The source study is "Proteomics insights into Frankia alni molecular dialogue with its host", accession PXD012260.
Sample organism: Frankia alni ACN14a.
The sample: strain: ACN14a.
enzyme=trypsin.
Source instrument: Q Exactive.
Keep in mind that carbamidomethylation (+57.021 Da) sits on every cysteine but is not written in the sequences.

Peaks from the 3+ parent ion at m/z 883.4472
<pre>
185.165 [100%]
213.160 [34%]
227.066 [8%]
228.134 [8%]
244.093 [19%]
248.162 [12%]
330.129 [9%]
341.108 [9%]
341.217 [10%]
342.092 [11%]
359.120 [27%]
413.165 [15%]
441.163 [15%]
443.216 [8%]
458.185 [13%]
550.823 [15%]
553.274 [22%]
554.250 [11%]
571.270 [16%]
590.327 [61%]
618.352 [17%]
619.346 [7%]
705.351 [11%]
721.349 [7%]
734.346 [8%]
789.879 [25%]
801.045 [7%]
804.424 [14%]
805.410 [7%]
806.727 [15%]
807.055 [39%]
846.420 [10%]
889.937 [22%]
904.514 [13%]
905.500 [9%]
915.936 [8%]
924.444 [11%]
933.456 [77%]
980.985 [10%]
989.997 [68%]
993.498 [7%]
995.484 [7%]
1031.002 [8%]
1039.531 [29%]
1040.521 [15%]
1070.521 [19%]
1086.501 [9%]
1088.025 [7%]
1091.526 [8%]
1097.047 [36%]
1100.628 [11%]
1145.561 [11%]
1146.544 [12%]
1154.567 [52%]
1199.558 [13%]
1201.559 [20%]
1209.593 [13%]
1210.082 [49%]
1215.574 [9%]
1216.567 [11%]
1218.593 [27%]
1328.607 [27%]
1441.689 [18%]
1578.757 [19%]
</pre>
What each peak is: 248.162 (y(2)), 590.327 (y(5)), 705.351 (y(6)), 804.424 (y(7)), 933.456 (y(8)), 1070.521 (y(9)), 1199.558 (y(10)), 1328.607 (y(11)), 1441.689 (y(12)), 721.349 (y(12) 2+), 1578.757 (y(13)), 789.879 (y(13) 2+), 846.420 (y(14) 2+), 889.937 (y(15) 2+), 989.997 (y(17) 2+), 1039.531 (y(18) 2+), 1097.047 (y(19) 2+), 1154.567 (y(20) 2+), 1218.593 (y(21) 2+), 213.160 (b(2)), 341.217 (b(3)), 571.270 (b(5)), 924.444 (y(16)-H2O 2+), 980.985 (y(17)-H2O 2+), 1031.002 (y(18)-NH3 2+), 1088.025 (y(19)-H2O 2+), 1145.561 (y(20)-H2O 2+), 1209.593 (y(21)-H2O 2+), 1210.082 (y(21)-NH3 2+), 554.250 (b(5)-NH3), 185.165 (a(2)), 228.134 (int VQ), 244.093 (int QD), 330.129 (int DDV), 359.120 (int QDD), 443.216 (int DDVL), 458.185 (int VQDD)
Best match: LVQDDVLSSIHIEEHEVDARDTK (confidence 0.99)
Modifications: none
Mass error: +4.1 ppm
Explained intensity: 73%
Bonds covered: 17 of 22
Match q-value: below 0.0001
From protein: DNA-directed RNA polymerase subunit beta (rpoB, Q0RRT0)
Protein positions: 707-729
Precursor neutral mass: 2647.320 Da